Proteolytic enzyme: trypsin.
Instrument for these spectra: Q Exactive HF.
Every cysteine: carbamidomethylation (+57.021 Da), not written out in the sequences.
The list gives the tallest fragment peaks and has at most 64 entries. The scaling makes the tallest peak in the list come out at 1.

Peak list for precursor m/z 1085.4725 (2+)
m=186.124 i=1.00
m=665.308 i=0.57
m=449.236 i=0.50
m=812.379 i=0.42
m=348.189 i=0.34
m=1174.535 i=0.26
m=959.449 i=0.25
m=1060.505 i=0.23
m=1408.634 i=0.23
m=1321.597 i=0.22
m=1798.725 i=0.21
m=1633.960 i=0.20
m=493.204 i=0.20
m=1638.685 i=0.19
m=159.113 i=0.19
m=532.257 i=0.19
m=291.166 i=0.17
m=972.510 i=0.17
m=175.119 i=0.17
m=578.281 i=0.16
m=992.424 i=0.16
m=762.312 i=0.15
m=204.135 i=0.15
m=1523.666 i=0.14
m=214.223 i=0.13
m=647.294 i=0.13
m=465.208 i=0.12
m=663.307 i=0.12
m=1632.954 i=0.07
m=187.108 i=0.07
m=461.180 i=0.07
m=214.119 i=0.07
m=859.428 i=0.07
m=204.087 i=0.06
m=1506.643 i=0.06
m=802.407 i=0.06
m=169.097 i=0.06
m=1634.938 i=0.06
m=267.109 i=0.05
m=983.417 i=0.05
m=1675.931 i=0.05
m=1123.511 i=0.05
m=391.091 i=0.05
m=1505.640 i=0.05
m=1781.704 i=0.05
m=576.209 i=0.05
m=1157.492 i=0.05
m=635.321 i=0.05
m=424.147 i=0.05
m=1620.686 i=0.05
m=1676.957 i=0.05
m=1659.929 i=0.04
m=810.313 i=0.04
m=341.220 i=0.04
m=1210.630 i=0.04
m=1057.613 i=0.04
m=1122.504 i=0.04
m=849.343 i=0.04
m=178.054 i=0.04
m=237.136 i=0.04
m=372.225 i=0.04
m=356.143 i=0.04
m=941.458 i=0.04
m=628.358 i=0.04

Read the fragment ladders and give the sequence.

The precursor is at m/z 1085.4725, its charge is 2+, and its neutral mass is 2168.930 Da.

y series from the C-terminal end, starting value H2O + H+ (19.018):
y2 204.135: +185.117 = possibly G + K (order not shown)
y3 291.166: +87.031 = S
y4 348.189: +57.023 = G
y5 449.236: +101.047 = T
y6 578.281: +129.045 = E
y7 665.308: +87.027 = S
y8 812.379: +147.071 = F
y9 959.449: +147.070 = F
y10 1060.505: +101.056 = T
y11 1174.535: +114.030 = N
y12 1321.597: +147.062 = F
y13 1408.634: +87.037 = S
y14 1523.666: +115.032 = D
y15 1638.685: +115.019 = D
y16 1798.725: +160.040 = C(+57.02)
The whole peptide (MH+) lies 371.21 above the last y ion, matching residues not identified by this step

b series from the N-terminal end, starting value H+ (1.007):
b2 187.108: +186.101 = possibly S + V (order not shown)
b4 372.225: +185.117 = possibly G + K (order not shown)
b5 532.257: +160.032 = C(+57.02)
b7 762.312: +230.055 = a mass that would fit D + D
b8 849.343: +87.031 = S
b? 1505.640: +656.297 = residues not identified by this step

These steps get as far as <186.101><185.117>CDDSFNTFFSETGS<185.117>, leaving the gaps open.

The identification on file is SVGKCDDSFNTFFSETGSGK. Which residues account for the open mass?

186.101: SV, 186.100 by calculation
185.117: GK, 185.116 by calculation
185.117: GK, 185.116 by calculation
Whole peptide: calculated 2168.932 Da, measured 2168.930.

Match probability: 99%
Peaks accounted for:
204.135 y2 +GK
291.166 y3 +S
348.189 y4 +G
449.236 y5 +T
578.281 y6 +E
665.308 y7 +S
812.379 y8 +F
959.449 y9 +F
1060.505 y10 +T
1174.535 y11 +N
1321.597 y12 +F
1408.634 y13 +S
1523.666 y14 +D
1638.685 y15 +D
1798.725 y16 +C
992.424 y18(2+) +GK
187.108 b2 +SV
372.225 b4 +GK
532.257 b5 +C
762.312 b7 +DD
849.343 b8 +S
1505.640 b13
186.124 y2-18
1506.643 y14-17
1620.686 y15-18
1781.704 y16-17
983.417 y18-18(2+)
169.097 b2-18
159.113 a2
391.091 internal CDD
461.180 internal GKCD